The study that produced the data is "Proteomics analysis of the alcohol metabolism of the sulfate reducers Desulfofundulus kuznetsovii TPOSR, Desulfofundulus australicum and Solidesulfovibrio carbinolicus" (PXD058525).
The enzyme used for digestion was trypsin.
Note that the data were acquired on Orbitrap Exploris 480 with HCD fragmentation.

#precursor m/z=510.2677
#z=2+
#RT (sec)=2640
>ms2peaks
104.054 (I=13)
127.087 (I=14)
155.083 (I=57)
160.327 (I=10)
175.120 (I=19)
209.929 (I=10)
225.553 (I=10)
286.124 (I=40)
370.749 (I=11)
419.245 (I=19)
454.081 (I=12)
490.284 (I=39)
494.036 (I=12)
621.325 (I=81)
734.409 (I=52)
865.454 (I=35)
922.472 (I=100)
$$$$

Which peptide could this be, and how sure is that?
PGMLMAMLR, almost certain

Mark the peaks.
imm M 104.054
a2+ 127.087
b2+ 155.083
y1+ 175.120
b3+ 286.124
y3+ 419.245
y4+ 490.284
y5+ 621.325
y6+ 734.409
y7+ 865.454
y8+ 922.472

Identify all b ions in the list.
b2 and b3.

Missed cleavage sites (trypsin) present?
No.

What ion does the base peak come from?
m/z 922.472 is due to y8+, that is, the last 8 residues (GMLMAMLR), charge 1+.